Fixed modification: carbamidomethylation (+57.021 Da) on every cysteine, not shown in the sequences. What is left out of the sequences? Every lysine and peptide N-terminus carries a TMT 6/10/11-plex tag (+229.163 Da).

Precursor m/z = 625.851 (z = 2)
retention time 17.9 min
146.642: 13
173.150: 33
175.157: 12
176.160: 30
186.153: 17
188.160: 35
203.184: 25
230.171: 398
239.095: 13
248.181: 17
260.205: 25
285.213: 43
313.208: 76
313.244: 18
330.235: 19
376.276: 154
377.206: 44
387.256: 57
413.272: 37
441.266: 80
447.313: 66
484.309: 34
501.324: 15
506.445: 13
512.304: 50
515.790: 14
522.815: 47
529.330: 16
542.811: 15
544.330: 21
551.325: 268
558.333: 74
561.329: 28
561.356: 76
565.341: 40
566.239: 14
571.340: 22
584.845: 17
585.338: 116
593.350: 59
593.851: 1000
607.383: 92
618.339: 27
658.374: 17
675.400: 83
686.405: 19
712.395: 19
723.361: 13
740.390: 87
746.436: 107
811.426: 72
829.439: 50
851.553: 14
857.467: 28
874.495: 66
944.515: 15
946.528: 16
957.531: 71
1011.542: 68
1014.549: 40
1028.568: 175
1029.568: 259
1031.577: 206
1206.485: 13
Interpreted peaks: y1 (376.276), y2 (447.313), y3 (561.356), y4 (675.400), y5 (746.436), y6 (874.495), b1 (377.206), y3-NH3 (544.330), y4-NH3 (658.374), y6-NH3 (857.467), b2-CH4SO (441.266), b3-CH4SO (512.304), b5-CH4SO (740.390), b6-CH4SO (811.426), precursor-CH4SO++ (593.851), cleaved tag (230.171)
ID: M[+15.9949]QANNAK
Reliability: fairly high, 90%
Formula: C46[13C]8H93N13[15N]2O16S | Calculated monoisotopic mass: 1249.6855 Da | Bond coverage: 6 of 6 | From protein: Large ribosomal subunit protein eL29 (Rpl29, P47915) | Location: 57-63

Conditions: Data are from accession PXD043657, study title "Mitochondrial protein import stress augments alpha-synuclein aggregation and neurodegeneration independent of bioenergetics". Organism of origin: Mus musculus. Conditions of this sample: material: spinal cord, Triton X-100 insoluble fraction; extract: 0.5% Triton X-100 insoluble fraction. The digesting enzyme was trypsin. The instrument in this experiment was Orbitrap Fusion Lumos.